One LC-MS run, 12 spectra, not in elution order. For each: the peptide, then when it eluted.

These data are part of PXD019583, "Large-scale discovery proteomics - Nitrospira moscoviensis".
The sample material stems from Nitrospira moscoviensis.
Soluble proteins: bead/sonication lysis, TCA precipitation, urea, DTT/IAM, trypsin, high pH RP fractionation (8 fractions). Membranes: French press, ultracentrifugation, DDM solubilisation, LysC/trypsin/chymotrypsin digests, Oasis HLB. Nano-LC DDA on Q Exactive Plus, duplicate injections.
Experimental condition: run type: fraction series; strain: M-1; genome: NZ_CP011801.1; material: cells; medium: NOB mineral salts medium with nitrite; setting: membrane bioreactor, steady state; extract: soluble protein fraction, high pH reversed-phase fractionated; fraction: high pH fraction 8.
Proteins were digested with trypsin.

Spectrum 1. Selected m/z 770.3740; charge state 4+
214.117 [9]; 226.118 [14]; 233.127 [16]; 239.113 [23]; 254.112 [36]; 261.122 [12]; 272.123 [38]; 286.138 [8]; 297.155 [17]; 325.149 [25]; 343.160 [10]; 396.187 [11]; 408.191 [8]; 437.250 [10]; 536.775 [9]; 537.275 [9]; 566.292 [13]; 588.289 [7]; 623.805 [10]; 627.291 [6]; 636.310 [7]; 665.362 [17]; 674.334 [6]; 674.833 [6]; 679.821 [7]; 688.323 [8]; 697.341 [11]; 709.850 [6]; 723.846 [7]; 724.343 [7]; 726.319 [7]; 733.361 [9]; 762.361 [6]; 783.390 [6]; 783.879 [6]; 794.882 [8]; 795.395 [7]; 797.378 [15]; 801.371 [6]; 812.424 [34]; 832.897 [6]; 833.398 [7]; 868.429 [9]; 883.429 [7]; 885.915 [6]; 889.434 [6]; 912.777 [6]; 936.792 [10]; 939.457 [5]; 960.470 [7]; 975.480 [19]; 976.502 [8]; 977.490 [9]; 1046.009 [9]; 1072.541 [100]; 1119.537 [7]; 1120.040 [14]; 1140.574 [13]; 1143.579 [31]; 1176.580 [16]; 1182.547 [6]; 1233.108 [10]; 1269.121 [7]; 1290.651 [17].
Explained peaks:
214.117  int. AAA
233.127  int. PY-CO
254.112  b3-H2O
261.122  int. PY
272.123  b3
325.149  b4-H2O
343.160  b4
396.187  b5-H2O
408.191  int. PYF
437.250  y3
536.775  y8 2+
537.275  y8 2+ iso1
566.292  y4
665.362  y5
795.395  y6-NH3
812.424  y6
885.915  b17-H2O 2+
912.777  y23 3+
975.480  y7
977.490  y16 2+
1046.009  y17 2+
1072.541  y8
1119.537  y18 2+
1120.040  y18 2+ iso1
1143.579  y9
1233.108  y20 2+
1290.651  y10
Proposed sequence: EAAAAEALNFHRPGSEHFAPYFVEYVR
How sure: very high
tR = 76.1 min

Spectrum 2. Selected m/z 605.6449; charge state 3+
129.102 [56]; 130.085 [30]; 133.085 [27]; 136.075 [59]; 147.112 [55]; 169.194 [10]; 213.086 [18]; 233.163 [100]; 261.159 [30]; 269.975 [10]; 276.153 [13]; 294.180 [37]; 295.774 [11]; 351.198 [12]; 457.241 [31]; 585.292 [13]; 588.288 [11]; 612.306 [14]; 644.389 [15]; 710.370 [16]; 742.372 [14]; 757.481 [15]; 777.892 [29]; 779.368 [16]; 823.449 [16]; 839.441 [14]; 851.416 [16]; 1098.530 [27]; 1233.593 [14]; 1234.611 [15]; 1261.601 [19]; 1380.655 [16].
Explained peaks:
129.102  y1-H2O
130.085  y1-NH3
136.075  imm Y
147.112  y1
213.086  int. PD
233.163  a2
261.159  b2
294.180  y2
457.241  y3
585.292  y4
742.372  y12 2+
777.892  y13 2+
851.416  y14 2+
Proposed sequence: IFATARPDQVMQYFK
How sure: very high
tR = 76.3 min

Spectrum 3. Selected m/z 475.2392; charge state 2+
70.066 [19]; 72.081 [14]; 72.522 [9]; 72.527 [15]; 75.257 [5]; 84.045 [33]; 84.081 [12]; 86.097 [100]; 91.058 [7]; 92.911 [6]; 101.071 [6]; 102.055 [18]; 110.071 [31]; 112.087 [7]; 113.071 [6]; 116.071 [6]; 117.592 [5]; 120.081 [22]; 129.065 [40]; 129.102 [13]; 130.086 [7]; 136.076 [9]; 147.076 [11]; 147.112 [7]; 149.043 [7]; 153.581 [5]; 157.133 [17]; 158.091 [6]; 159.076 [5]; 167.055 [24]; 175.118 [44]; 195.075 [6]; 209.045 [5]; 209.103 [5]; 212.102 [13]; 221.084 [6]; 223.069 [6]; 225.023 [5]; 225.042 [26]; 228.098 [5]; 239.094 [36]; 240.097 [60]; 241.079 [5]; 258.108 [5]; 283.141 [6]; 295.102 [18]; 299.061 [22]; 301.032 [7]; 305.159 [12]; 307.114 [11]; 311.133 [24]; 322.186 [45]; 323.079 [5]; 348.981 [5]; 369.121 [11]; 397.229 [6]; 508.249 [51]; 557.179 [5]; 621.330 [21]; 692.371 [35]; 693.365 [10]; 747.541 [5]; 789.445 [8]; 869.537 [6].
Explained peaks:
84.045  imm E-H2O
86.097  imm L/I
101.071  imm Q
102.055  a1
112.087  imm R-NH3
120.081  imm F
158.091  y1-NH3
175.118  y1
240.097  b2-H2O
241.079  b2-NH3
258.108  b2
305.159  y2-NH3
311.133  b3-H2O
322.186  y2
508.249  y4
621.330  y5
692.371  y6
Proposed sequence: EQALGEFR
How sure: very high
tR = 31.4 min

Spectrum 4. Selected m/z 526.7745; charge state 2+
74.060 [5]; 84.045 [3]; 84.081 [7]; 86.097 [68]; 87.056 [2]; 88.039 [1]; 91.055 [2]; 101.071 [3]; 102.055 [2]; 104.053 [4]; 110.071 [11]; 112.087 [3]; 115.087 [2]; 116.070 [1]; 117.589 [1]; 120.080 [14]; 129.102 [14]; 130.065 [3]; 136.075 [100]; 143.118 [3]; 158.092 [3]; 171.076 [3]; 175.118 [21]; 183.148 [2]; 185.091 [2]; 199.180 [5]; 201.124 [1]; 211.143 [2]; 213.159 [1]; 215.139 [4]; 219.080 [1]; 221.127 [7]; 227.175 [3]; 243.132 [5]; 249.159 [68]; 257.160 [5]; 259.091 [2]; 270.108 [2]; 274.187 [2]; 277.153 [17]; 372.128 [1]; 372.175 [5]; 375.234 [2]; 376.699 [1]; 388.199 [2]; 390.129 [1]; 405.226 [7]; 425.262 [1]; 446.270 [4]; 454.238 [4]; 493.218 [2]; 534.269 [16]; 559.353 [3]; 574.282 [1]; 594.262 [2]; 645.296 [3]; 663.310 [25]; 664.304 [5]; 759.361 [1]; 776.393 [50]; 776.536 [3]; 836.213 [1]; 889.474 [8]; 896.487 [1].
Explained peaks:
84.045  imm E-H2O
86.097  imm L/I
102.055  imm E
104.053  imm M
112.087  imm R-NH3
136.075  imm Y
158.092  y1-NH3
175.118  y1
199.180  int. LL-CO
215.139  int. LE-CO
227.175  int. LL
243.132  int. LE
249.159  a2
257.160  y2-NH3
259.091  int. EE
274.187  y2
277.153  b2
372.175  int. LEE
388.199  y3-NH3
390.129  int. EEM
405.226  y3
534.269  y4
645.296  y5-H2O
663.310  y5
759.361  y6-NH3
776.393  y6
889.474  y7
Proposed sequence: YLLEEMVR
How sure: very high
tR = 61.9 min

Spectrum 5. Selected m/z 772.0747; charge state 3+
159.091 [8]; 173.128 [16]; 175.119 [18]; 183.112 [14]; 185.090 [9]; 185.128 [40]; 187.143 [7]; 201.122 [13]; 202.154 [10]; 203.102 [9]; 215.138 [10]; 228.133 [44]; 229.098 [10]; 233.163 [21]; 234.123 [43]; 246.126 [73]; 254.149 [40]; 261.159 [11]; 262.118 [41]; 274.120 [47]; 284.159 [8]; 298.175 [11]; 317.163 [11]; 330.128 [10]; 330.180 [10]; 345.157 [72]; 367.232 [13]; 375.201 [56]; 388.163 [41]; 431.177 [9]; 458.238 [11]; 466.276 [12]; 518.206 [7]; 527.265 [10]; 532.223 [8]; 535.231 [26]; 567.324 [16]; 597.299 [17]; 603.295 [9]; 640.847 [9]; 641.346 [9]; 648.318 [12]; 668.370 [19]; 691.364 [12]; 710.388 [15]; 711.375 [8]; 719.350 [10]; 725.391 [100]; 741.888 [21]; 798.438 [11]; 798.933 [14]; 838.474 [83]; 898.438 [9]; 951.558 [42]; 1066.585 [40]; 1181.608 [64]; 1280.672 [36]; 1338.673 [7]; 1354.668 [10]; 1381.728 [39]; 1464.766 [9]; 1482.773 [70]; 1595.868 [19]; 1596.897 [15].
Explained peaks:
173.128  int. TV-CO
183.112  int. TV-H2O
185.090  int. TT-H2O
185.128  b2
187.143  int. IT-CO
201.122  int. TV
203.102  int. TT
215.138  int. IT
228.133  int. LN
233.163  int. FI-CO
234.123  int. NF-CO
246.126  int. LC[Carbamidomethyl]-CO
261.159  int. FI
262.118  int. NF
274.120  int. LC[Carbamidomethyl]
317.163  a3
330.128  int. VDD
345.157  b3
375.201  int. LNF
388.163  int. C[Carbamidomethyl]LN
431.177  int. TVDD
458.238  b4
466.276  y3
535.231  int. C[Carbamidomethyl]LNF
567.324  y4
640.847  y11 2+
641.346  y11 2+ iso1
668.370  y5
691.364  y12 2+
719.350  b6
725.391  y6
741.888  y13 2+
798.438  y14 2+
798.933  y14 2+ iso1
838.474  y7
951.558  y8
1066.585  y9
1181.608  y10
1280.672  y11
1381.728  y12
1464.766  y13-H2O
1482.773  y13
1595.868  y14
Proposed sequence: ALC[Carbamidomethyl]LNFITTVDDILGTTYRK
How sure: very high
tR = 102.9 min

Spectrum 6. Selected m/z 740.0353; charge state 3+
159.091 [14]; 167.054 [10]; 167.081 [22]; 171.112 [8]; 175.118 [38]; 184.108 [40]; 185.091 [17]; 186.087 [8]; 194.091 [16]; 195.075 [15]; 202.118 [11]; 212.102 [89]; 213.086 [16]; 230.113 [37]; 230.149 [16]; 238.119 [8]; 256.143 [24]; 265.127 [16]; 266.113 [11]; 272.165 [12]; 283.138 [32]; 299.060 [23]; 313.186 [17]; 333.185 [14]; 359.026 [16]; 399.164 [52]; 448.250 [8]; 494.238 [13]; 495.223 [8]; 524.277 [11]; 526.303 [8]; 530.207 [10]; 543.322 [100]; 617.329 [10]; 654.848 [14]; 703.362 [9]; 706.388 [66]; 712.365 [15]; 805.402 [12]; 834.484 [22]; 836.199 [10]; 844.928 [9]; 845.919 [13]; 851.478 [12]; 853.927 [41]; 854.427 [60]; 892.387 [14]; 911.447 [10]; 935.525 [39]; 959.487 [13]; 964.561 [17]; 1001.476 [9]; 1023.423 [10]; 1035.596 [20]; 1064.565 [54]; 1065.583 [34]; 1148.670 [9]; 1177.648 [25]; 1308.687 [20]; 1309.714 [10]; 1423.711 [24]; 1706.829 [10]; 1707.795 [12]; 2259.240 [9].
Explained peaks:
159.091  imm W
171.112  int. IG
175.118  y1
202.118  a2
212.102  b2-H2O
213.086  b2-NH3
230.113  b2
230.149  int. TK
272.165  y5 2+
283.138  b3-H2O
333.185  y3
399.164  int. PWD
494.238  b5-H2O
495.223  b5-NH3
524.277  y9-NH3 2+
526.303  y5-NH3
530.207  int. PWDM
543.322  y5
654.848  y11 2+
703.362  y12-H2O 2+
706.388  y6
712.365  y12 2+
805.402  y13 2+
834.484  y7
844.928  y14-H2O 2+
853.927  y14 2+
854.427  y14 2+ iso1
892.387  b8-H2O
935.525  y8
959.487  y16 2+
1023.423  b9-H2O
1064.565  y9
1177.648  y10
1308.687  y11
1423.711  y12
1706.829  y14
Proposed sequence: QTAPNPWDMIETKYPIGTR
How sure: very high
tR = 80.6 min

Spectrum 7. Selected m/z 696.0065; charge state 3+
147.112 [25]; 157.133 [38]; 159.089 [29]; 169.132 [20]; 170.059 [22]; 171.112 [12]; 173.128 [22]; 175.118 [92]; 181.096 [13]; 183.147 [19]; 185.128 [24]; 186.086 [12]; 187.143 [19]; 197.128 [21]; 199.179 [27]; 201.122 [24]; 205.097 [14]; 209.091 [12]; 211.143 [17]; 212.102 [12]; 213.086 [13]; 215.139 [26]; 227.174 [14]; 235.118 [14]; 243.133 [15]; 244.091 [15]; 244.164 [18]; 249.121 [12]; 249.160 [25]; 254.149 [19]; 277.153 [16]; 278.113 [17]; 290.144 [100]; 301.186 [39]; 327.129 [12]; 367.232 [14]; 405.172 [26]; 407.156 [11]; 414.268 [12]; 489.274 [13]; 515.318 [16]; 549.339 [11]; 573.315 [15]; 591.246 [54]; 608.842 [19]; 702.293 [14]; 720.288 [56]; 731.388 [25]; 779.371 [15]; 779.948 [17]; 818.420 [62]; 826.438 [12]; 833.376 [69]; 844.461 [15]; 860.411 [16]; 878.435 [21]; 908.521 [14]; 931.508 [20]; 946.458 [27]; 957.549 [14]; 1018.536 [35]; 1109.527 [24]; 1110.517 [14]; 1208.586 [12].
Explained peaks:
157.133  a2
159.089  imm W
175.118  y1
185.128  b2
199.179  int. LL-CO
215.139  int. LE-CO
227.174  int. LL
243.133  int. LE
244.091  int. NE
249.160  int. LY-CO
277.153  int. LY
278.113  int. YN
290.144  y2
405.172  y3
407.156  int. YNE
591.246  y4
702.293  y5-H2O
720.288  y5
833.376  y6
860.411  b8-H2O
878.435  b8
946.458  y7
1109.527  y8
1208.586  y9
Proposed sequence: ALYNETSVVYLLEWDDR
How sure: very high
tR = 101.5 min

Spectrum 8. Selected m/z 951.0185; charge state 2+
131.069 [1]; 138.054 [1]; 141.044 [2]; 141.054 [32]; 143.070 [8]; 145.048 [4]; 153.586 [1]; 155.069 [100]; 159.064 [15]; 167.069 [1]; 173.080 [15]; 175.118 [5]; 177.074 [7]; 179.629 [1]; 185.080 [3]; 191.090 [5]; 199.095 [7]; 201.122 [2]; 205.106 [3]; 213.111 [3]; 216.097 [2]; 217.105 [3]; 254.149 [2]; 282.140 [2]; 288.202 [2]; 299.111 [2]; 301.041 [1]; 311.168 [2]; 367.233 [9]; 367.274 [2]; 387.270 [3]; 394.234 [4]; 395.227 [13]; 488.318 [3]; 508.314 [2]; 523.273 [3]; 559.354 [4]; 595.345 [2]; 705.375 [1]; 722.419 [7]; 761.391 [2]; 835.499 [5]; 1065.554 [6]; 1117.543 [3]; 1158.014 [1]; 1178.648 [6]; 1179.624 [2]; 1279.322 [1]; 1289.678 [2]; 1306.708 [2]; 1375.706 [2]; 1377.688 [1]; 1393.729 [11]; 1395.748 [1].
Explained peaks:
175.118  y1
254.149  a3
282.140  b3
288.202  y2
367.233  a4
387.270  y3
395.227  b4
488.318  y4
508.314  b5
559.354  y5
595.345  b6
722.419  y6
835.499  y7
1065.554  y9
1178.648  y10
1179.624  b11
1289.678  y11-NH3
1306.708  y11
1375.706  y12-H2O
1393.729  y12
Proposed sequence: [Gln->pyro-Glu]-QGLLLSQLDDIYATVLR
How sure: very high
tR = 108.3 min

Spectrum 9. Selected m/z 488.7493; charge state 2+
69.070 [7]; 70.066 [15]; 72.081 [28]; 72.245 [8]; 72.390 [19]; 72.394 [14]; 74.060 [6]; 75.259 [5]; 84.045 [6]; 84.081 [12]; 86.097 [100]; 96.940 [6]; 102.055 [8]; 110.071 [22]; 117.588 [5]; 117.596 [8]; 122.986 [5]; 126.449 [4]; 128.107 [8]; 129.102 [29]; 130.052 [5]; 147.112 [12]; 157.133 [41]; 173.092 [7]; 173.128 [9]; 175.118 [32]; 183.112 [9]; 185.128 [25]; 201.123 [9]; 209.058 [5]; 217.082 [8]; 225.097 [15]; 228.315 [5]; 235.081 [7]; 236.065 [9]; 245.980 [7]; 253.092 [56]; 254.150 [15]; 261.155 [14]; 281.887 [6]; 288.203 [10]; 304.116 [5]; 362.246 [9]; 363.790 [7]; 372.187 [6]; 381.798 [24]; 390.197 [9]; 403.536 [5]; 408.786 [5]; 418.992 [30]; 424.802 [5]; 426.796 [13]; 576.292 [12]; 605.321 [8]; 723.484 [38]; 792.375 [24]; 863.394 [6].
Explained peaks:
72.081  imm V
84.045  imm E-H2O
84.081  imm K-NH3
86.097  imm L/I
102.055  imm E
129.102  y1-H2O
147.112  y1
157.133  a2
185.128  b2
254.150  b3-H2O
261.155  y3
372.187  y4-H2O
390.197  y4
576.292  y6
792.375  y8
Proposed sequence: IASESVEGGK
How sure: very high
tR = 10.2 min

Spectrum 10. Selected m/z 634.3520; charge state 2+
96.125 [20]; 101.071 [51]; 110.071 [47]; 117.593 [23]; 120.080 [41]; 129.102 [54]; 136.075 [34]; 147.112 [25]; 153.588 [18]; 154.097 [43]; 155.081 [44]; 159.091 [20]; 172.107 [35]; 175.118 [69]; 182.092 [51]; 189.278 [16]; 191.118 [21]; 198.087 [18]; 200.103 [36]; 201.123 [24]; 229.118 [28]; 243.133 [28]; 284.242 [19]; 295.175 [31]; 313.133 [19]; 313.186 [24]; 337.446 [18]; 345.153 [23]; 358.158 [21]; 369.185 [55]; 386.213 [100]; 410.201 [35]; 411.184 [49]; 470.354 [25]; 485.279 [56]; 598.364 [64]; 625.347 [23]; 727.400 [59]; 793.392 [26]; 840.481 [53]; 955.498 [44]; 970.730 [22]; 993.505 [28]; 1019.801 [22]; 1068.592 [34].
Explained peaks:
101.071  a1
172.107  a2
175.118  y1
182.092  b2-H2O
200.103  b2
201.123  int. LD-CO
229.118  int. LD
243.133  int. LE
295.175  b3-H2O
313.186  b3
358.158  int. DLE
369.185  y3-NH3
386.213  y3
410.201  b4-H2O
411.184  b4-NH3
485.279  y4
598.364  y5
625.347  parent-H2O 2+
727.400  y6
840.481  y7
1068.592  y9
Proposed sequence: QALDLEIVPNR
How sure: very high
tR = 59.8 min

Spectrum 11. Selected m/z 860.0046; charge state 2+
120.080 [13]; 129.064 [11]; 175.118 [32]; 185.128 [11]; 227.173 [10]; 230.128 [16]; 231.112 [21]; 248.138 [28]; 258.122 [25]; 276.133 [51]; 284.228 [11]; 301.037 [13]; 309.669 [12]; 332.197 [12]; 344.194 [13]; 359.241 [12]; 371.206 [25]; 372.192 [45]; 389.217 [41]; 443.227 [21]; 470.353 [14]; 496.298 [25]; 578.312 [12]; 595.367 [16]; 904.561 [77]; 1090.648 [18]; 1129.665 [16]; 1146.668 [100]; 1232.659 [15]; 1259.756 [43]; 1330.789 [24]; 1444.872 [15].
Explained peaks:
120.080  imm F
175.118  y1
185.128  int. LA
248.138  a2
258.122  b2-H2O
276.133  b2
332.197  int. FLA
359.241  y3
371.206  b3-H2O
372.192  b3-NH3
389.217  b3
443.227  b4-NH3
496.298  y4
595.367  y5
904.561  y8
1146.668  y11
1259.756  y12
1330.789  y13
Proposed sequence: QFLALGGQPLVVHALR
How sure: very high
tR = 72.4 min

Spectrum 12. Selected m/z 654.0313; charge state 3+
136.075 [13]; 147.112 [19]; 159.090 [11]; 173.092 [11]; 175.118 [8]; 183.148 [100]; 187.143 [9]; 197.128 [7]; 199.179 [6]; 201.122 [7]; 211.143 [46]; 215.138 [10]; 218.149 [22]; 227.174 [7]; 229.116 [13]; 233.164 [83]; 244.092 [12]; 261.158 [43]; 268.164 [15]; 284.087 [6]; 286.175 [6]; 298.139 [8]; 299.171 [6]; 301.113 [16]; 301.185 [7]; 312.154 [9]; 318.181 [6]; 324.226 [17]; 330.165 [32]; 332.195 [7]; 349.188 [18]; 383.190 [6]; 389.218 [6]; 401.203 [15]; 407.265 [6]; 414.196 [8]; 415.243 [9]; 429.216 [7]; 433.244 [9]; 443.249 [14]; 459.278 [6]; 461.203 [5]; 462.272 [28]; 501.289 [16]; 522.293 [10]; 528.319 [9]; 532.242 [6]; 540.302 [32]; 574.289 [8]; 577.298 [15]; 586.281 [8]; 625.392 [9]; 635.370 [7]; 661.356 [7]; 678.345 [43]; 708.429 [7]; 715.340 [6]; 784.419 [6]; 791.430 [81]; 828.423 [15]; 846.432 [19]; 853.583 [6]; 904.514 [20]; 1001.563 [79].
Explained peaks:
147.112  y1
173.092  int. AT
183.148  int. LP-CO
187.143  int. TL-CO
197.128  int. TL-H2O
199.179  int. IL-CO
201.122  y2-NH3
211.143  int. LP
215.138  int. TL
218.149  y2
227.174  int. IL
229.116  int. LD
233.164  a2
244.092  int. DQ
261.158  b2
268.164  int. GLP
286.175  int. IAT
299.171  int. QGL
301.113  int. DQG
312.154  int. TLD-H2O
324.226  int. LPI
330.165  int. TLD
332.195  b3
349.188  y3
401.203  int. ATLD
414.196  int. LDQG
433.244  b4
443.249  int. ILTD
461.203  int. TDLM
462.272  y4
501.289  y9 2+
528.319  b5-H2O
540.302  int. PILTD
577.298  y5
661.356  b6
678.345  y6
791.430  y7
828.423  b8-H2O
846.432  b8
904.514  y8
1001.563  y9
Proposed sequence: FIATLDQGLPILTDLMAK
How sure: very high
tR = 103.5 min